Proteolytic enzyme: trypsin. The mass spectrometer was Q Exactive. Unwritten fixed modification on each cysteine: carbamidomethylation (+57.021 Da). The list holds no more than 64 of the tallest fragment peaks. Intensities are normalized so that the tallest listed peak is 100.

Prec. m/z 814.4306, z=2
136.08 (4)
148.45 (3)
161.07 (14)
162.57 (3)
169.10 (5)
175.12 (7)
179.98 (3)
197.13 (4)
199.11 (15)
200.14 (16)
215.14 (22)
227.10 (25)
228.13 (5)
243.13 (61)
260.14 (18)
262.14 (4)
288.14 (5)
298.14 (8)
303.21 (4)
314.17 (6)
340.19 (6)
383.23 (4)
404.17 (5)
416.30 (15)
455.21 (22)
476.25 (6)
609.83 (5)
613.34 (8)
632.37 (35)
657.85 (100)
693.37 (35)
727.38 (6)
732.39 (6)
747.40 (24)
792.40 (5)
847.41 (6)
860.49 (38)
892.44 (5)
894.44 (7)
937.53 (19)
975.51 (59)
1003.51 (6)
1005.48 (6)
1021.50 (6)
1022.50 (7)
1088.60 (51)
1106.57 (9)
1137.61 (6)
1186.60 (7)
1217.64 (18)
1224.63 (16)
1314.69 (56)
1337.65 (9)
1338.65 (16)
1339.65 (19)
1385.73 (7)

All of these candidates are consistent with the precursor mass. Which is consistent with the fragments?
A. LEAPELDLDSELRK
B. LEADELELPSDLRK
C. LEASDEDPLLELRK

A: LEAPELDLDSELRK. Looking at matched b and y ions, we get 14 for A, 8 for B and 8 for C.

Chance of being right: 99%
Labelled peaks: 303.21 y2; 416.30 y3; 632.37 y5; 747.40 y6; 860.49 y7; 975.51 y8; 1088.60 y9; 1217.64 y10; 1314.69 y11; 657.85 y11(2+); 1385.73 y12; 693.37 y12(2+); 243.13 b2; 314.17 b3; 215.14 a2; 169.10 internal-AP; 199.11 internal-PE-28; 227.10 internal-PE; 298.14 internal-EAP; 340.19 internal-PEL; 455.21 internal-PELD